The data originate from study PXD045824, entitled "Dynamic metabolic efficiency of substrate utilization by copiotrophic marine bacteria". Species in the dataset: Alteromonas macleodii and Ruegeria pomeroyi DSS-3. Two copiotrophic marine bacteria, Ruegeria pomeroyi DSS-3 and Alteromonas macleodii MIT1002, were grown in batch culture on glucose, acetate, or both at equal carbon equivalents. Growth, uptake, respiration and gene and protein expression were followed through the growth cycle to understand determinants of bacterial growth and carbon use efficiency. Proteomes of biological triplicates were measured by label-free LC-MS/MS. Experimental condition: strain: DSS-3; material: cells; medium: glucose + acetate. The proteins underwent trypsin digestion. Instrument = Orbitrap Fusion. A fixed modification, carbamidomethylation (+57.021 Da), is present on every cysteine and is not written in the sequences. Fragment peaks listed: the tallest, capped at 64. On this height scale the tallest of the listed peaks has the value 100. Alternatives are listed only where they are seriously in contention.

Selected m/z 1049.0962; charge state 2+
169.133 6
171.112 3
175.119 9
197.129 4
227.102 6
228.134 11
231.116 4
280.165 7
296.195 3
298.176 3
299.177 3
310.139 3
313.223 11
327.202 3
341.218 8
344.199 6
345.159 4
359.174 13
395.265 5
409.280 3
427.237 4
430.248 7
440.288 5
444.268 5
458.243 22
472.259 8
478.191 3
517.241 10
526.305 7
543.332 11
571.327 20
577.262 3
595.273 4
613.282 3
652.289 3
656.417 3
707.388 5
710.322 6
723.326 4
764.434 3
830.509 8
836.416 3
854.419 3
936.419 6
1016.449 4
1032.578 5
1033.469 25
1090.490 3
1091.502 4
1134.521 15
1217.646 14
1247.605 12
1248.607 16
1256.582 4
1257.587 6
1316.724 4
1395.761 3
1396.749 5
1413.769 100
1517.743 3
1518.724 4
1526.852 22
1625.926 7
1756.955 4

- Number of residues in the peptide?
  20 residues.

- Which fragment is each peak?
  175.119 -> y1 +R | 830.509 -> y7 | 1217.646 -> y11 | 1316.724 -> y12 +V | 1413.769 -> y13 +P | 707.388 -> y13(2+) | 1526.852 -> y14 +L | 1625.926 -> y15 +V | 1756.955 -> y16 +M | 171.112 -> b2 +IG | 228.134 -> b3 +G | 341.218 -> b4 +I | 472.259 -> b5 +M | 571.327 -> b6 +V | 1395.761 -> y13-H2O | 1396.749 -> y13-NH3 | 313.223 -> a4 | 543.332 -> a6 | 169.133 -> int PV-CO | 197.129 -> int PV | 231.116 -> int MV | 344.199 -> int IMV | 359.174 -> int GGIM | 409.280 -> int VLPV

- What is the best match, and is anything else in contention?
  IGGIMVLPVGQSDTVQTLIR
Estimated probability: 90%
Probably mixed in: EGPETVGALCLEPVTAGGGVITPPEGYWER [z=3] - 613.282 -> b6 | 710.322 -> y5 | 854.419 -> b9 | 936.419 -> y7 | 1033.469 -> y8 | 1134.521 -> y9 | 1247.605 -> y10 | 1256.582 -> b12 | 1517.743 -> y14